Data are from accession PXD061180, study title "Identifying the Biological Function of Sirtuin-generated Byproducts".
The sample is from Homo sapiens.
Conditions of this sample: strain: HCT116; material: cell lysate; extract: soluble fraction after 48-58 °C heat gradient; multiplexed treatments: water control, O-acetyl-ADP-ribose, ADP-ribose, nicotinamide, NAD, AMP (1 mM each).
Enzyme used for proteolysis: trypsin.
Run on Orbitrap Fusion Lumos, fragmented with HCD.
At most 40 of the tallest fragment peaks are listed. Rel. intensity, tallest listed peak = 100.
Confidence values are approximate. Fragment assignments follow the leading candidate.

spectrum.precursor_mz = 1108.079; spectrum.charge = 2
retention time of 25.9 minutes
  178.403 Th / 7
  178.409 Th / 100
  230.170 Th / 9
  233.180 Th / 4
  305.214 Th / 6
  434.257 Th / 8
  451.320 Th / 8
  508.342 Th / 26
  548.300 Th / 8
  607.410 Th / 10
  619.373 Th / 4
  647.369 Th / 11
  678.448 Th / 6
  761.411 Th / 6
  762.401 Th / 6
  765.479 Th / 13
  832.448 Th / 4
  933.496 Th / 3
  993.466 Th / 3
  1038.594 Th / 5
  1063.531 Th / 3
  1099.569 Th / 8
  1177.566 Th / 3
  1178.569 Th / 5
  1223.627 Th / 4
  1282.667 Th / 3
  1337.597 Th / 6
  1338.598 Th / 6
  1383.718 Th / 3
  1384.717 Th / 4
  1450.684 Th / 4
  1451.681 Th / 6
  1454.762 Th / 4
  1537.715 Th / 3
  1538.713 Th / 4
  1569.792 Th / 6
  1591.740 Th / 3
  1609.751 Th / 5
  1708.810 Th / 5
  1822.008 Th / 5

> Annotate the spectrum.
* 305.214 = cleaved tag
* 434.257 = b_1
* 451.320 = y_1
* 508.342 = y_2
* 548.300 = b_2
* 607.410 = y_3
* 619.373 = a_3
* 647.369 = b_3
* 678.448 = y_4
* 761.411 = b_4
* 765.479 = y_5
* 832.448 = b_5
* 933.496 = b_6
* 1038.594 = y_7
* 1099.569 = p-NH3 2+
* 1177.566 = b_8
* 1282.667 = y_9
* 1337.597 = b_9
* 1338.598 = b_9 isotope
* 1383.718 = y_10
* 1384.717 = y_10 isotope
* 1450.684 = b_10
* 1451.681 = b_10 isotope
* 1454.762 = y_11
* 1537.715 = b_11
* 1538.713 = b_11 isotope

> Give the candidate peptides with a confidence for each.
[TMTpro]-ENVNATEN[Deamidated]C[Carbamidomethyl]ISAVGK[TMTpro]
Conf.: high
Runners-up: n/a

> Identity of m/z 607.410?
The peak at m/z 607.410 belongs to y_3, i.e. the last 3 residues (VGK), charge 1+.